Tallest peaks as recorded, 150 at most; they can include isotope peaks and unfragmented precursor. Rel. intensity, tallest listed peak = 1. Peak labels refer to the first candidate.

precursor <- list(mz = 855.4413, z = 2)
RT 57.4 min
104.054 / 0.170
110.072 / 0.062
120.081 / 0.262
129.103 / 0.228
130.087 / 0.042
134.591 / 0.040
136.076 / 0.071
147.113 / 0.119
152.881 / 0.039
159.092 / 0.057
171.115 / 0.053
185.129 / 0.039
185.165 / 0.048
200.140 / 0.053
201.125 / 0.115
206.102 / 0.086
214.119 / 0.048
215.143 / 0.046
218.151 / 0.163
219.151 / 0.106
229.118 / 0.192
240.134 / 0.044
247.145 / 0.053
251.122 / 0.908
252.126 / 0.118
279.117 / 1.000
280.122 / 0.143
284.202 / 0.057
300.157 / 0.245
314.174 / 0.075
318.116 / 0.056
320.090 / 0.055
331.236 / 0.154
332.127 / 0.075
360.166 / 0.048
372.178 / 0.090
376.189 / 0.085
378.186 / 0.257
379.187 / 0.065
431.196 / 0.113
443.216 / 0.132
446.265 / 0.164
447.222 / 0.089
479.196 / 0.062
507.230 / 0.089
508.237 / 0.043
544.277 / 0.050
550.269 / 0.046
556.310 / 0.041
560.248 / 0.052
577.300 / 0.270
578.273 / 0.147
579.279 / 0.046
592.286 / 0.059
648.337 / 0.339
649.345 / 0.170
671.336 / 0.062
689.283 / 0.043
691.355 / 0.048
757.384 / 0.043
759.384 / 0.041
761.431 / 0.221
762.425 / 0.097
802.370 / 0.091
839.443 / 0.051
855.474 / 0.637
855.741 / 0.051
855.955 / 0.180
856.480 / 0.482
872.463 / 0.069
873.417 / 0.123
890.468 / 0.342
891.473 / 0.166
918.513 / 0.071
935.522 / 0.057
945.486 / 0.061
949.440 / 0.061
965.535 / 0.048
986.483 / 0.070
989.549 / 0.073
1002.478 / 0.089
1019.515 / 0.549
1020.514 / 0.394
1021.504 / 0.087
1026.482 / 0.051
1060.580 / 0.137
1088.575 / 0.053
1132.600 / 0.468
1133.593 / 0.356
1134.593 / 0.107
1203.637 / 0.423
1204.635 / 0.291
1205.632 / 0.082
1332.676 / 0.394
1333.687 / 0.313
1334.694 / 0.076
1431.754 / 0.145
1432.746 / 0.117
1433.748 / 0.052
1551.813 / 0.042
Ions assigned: 147.11 = y1, 218.15 = y2, 331.24 = y3, 446.27 = y4, 577.30 = y5, 648.34 = y6, 761.43 = y7, 890.47 = y8, 1019.52 = y9, 1132.60 = y10, 1203.64 = y11, 1332.68 = y12, 1431.75 = y13, 279.12 = b2, 378.19 = b3, 507.23 = b4, 578.27 = b5, 691.36 = b6, 949.44 = b8, 129.10 = y1-H2O, 130.09 = y1-NH3, 200.14 = y2-H2O, 201.13 = y2-NH3, 872.46 = y8-H2O, 1002.48 = y9-NH3, 560.25 = b5-H2O, 251.12 = a2, 550.27 = a5, 185.13 = internal AL, 219.15 = internal FV-CO, 229.12 = internal VE, 247.15 = internal FV, 300.16 = internal VEA, 314.17 = internal EAL, 318.12 = internal AMD, 372.18 = internal LEE, 376.19 = internal FVE, 431.20 = internal IAMD, 443.22 = internal EALE, 104.05 = imm. M, 120.08 = imm. F, 252.13 = a2 isotope, 280.12 = b2 isotope, 379.19 = b3 isotope, 508.24 = b4 isotope, 579.28 = b5 isotope, 649.35 = y6 isotope, 891.47 = y8 isotope, 1020.51 = y9 isotope, 1204.64 = y11 isotope, 1205.63 = y11 2nd isotope, 1333.69 = y12 isotope, 1334.69 = y12 2nd isotope, 1432.75 = y13 isotope, 1433.75 = y13 2nd isotope
Peptide call: MFVEALEEIAMDIAK (fairly high, 90%)
Molecular formula: C76H124N16O24S2
Calculated mass: 1708.8416 Da
Error: +15.5 ppm
Explained intensity: 72%
Bond coverage: 13 of 14
Source protein: Archaeal histone A (HMmA, Q6M085)
Protein's organism: Methanococcus maripaludis

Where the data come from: Species in the dataset: Nitratidesulfovibrio vulgaris str. Hildenborough and Methanococcus maripaludis S2. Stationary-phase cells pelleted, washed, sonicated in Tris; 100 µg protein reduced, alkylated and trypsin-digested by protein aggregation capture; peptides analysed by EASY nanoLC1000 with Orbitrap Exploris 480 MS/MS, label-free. Experimental condition: material: whole cells; medium: CCMA medium, anaerobic, 37 °C; time: stationary phase. Digestion protease: trypsin. The mass spectrometer used was Orbitrap Exploris 480, with HCD as the fragmentation method.